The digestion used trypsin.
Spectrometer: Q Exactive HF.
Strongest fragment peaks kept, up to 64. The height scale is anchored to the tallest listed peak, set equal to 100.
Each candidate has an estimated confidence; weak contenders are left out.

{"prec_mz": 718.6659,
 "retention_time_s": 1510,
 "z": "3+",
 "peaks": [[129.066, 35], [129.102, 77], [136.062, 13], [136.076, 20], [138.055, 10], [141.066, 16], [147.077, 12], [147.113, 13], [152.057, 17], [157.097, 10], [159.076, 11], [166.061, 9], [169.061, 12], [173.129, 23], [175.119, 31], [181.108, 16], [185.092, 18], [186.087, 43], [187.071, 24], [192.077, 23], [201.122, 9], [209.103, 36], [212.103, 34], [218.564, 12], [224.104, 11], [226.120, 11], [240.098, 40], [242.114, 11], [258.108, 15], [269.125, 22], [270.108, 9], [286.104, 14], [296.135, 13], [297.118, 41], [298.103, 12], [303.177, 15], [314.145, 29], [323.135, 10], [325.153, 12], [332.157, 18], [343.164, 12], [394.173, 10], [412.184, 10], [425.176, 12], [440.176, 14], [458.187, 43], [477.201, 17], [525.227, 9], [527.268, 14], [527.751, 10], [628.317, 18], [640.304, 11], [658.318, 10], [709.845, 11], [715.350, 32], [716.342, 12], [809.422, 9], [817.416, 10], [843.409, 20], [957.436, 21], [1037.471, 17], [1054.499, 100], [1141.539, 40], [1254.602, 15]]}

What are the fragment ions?
175.119 y1
303.177 y2
527.268 y4
628.317 y5
715.350 y6
843.409 y7
957.436 y8
1054.499 y9
527.751 y9^2+
1141.539 y10
1254.602 y11
187.071 b2
258.108 b3
1037.471 y9-NH3
169.061 b2-H2O
240.098 b3-H2O
297.118 b4-H2O
425.176 b5-H2O
159.076 a2
186.087 int GAG
224.104 int PSG-H2O
242.114 int PSG
314.145 int GAGQ
343.164 int PSGT
458.187 int PSGTD

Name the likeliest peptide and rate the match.
EGAGQPSGTDLSPNQSTSHQR
Estimated confidence: very high, 99%

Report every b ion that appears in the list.
b2 and b3.

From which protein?
WHIM1 domain-containing protein (CNMCM8927_002167, A0AAN5YUY0, Aspergillus lentulus), residues 606 to 626; the same sequence is also encoded elsewhere (other genes: 1).